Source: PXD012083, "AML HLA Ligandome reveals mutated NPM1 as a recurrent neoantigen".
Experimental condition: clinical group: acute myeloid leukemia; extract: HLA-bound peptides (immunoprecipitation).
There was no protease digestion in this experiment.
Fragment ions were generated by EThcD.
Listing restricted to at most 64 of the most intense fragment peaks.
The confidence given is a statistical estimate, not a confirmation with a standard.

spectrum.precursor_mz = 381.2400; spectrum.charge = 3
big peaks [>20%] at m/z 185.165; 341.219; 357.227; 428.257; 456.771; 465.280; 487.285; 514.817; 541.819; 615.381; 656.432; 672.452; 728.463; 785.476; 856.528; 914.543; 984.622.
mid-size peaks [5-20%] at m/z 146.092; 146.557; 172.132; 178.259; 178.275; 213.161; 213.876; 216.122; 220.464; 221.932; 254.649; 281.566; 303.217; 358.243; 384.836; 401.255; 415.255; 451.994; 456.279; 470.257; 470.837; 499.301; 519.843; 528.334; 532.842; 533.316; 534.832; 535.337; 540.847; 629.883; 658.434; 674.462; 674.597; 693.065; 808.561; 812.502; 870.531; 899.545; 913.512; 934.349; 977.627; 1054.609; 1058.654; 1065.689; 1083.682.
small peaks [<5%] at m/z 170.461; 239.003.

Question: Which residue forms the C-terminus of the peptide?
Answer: Arginine (R).

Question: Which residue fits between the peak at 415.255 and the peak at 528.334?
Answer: It works out to 113.079, which fits leucine or isoleucine (L/I) (residue mass 113.084).

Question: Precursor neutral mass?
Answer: Applying (m/z − 1.00728) × 3 yields 1140.698 Da.

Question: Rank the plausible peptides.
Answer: LVQEKIQKR
Probability: 0.99

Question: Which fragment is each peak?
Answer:
m/z 185.165: a2
m/z 213.161: b2
m/z 303.217: y2
m/z 341.219: b3
m/z 358.243: c3
m/z 401.255: y6^2
m/z 415.255: z3
m/z 456.279: y7-H2O^2
m/z 456.771: y7-NH3^2
m/z 465.280: y7^2
m/z 470.257: b4
m/z 487.285: c4
m/z 514.817: y8^2
m/z 528.334: z4
m/z 615.381: c5
m/z 656.432: z5
m/z 672.452: y5
m/z 728.463: c6
m/z 785.476: z6
m/z 856.528: c7
m/z 914.543: z7+H
m/z 984.622: c8

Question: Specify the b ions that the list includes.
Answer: b2, b3 and b4.

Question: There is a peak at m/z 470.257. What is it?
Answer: The signal at m/z 470.257 is annotated b4: the first 4 residues (LVQE), charge 1+.